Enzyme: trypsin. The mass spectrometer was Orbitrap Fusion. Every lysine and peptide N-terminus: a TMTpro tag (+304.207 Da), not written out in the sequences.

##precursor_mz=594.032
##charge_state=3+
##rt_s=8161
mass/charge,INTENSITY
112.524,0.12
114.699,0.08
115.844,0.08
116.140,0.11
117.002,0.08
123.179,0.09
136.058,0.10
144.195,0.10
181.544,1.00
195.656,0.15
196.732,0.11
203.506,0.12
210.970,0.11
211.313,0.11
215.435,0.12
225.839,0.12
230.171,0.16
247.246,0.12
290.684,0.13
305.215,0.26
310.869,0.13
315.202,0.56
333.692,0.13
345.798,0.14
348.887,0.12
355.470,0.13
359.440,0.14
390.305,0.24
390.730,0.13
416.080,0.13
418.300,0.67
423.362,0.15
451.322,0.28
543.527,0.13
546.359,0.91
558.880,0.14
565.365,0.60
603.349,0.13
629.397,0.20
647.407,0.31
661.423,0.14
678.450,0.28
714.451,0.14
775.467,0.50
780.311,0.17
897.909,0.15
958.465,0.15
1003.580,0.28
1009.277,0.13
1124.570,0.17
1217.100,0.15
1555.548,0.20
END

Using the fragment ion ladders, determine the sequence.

From precursor m/z 594.032 and charge 3+, the neutral mass comes to 1779.074 Da.

For the y series, read from the C-terminus and start from water plus a proton (19.018):
y1 451.322: +432.304 = K(+304.21)
y2 565.365: +114.043 = N
y3 678.450: +113.085 = L/I
The whole peptide (MH+) lies 1101.63 above the last y ion, matching a gap that this step does not resolve

From the N-terminus, the b series, with one proton (1.007) as its origin:
b1 418.300: +417.293 = L/I with the terminal +304.21
b2 546.359: +128.059 = Q
b3 647.407: +101.048 = T
b4 775.467: +128.060 = Q
b6 1003.580: +228.113 = possibly D + L/I, or E + V, or M + P

Given the precursor mass, the b ion at 1003.580 and the y ion at 678.450 break bonds that are 99.06 apart: V

That gives LQTQ{228.113}VLNK; these steps do not settle the rest. I and L are not distinguished.

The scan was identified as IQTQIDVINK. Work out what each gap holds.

- ID: calculated 228.111, observed 228.113
Total: 1779.075 Da calculated, 1779.074 Da from the precursor.

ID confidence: high, 99%
Identified fragments: 451.322 is y1, 565.365 is y2, 678.450 is y3, 418.300 is b1, 546.359 is b2, 647.407 is b3, 775.467 is b4, 1003.580 is b6, 661.423 is y3-NH3, 629.397 is b3-H2O, 390.305 is a1, 305.215 is cleaved tag